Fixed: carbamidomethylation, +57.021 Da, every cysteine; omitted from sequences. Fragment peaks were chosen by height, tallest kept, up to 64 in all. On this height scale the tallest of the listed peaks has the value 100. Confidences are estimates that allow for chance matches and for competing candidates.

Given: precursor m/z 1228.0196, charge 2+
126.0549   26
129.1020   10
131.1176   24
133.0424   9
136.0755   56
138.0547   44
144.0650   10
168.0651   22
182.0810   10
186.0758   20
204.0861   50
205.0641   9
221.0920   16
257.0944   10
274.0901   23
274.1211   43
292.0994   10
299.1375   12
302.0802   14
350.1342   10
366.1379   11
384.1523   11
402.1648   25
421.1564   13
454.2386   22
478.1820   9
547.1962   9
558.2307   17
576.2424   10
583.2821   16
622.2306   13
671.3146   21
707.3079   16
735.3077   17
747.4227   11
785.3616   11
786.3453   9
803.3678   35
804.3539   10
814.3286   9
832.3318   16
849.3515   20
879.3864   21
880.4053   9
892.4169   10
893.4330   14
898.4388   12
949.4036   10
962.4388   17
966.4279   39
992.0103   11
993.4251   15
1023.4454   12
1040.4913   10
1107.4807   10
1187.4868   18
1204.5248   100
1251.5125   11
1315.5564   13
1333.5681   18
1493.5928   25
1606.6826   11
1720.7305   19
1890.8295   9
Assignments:
1204.5248,y10
136.0755,Y immonium
274.1211,b2
1493.5928,y12
402.1648,y3
454.2386,internal PNNK
671.3146,b7-CH4SO
879.3864,y7
849.3515,b8
1720.7305,y14
1333.5681,y11
1187.4868,y10-NH3
735.3077,b7
962.4388,b9
558.2307,b6-CH4SO
221.0920,y2-H2O
832.3318,b8-NH3
583.2821,internal PNNKE
993.4251,y8
622.2306,b6
421.1564,b3
1315.5564,y11-H2O
898.4388,b9-CH4SO
1606.6826,y13
1251.5125,b11
785.3616,b8-CH4SO
384.1523,y3-H2O
1107.4807,y9
182.0810,y1
350.1342,internal EGY
205.0641,internal M(+15.99)G
547.1962,b5-H2O
133.0424,C(cam) immonium
478.1820,b4
Top candidate: LCM(+15.99)GSGLNLCEPNNKEGYYGY [99%]
Precursor mass error: -1.8 ppm
Share of listed intensity explained: 57%
Species: Homo sapiens
Order taken from the database: L1-C2, S5-G6, K15-Y18, Y19-G20

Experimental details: The sample comes from Homo sapiens. Conditions of this sample: material: urine; clinical group: healthy; extract: protein fraction (ultrafiltration retentate, digested); fraction: fraction 3-5; method: LC-MS/MS, Q Exactive. Precursor fragmentation: HCD.